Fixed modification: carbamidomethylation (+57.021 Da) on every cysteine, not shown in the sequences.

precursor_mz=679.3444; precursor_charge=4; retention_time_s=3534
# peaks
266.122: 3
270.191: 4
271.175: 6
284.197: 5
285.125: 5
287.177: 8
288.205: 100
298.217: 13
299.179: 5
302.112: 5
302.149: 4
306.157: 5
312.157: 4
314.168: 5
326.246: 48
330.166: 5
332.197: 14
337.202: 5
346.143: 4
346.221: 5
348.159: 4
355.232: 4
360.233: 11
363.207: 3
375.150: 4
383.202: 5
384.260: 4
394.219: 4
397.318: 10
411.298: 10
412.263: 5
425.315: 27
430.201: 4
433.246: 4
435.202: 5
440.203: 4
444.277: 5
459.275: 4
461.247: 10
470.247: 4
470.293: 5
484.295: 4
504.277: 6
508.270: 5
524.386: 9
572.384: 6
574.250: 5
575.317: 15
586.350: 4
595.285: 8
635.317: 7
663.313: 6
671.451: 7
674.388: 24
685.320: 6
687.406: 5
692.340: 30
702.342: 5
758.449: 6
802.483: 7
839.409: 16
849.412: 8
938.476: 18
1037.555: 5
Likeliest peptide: FALESFWDGKSSAEDLEKVATDLR
Posterior probability: 90%
Next best: none
Calculated mass: 2713.3235 Da; Error: +9.2 ppm; Share of listed intensity explained: 33%; Bonds covered: 7 of 23; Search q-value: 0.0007; Neutral mass: 2713.348 Da; Order taken from the database: F1-L3, S5-E17, T21-D22, L23-R24
Labelled peaks:
ion	m/z
y2-NH3	271.175
y2	288.205
LES-H2O internal	312.157
LES internal	330.166
b3	332.197
SSAE internal	375.150
a4	433.246
b4	461.247
y4	504.277
y5	575.317
y6	674.388
y7	802.483

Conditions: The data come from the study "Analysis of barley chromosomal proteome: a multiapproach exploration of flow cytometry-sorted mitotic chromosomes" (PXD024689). The biological material was derived from Hordeum vulgare. Recorded for this sample: strain: Morex. Cleavage enzyme: trypsin. These spectra were measured on maXis.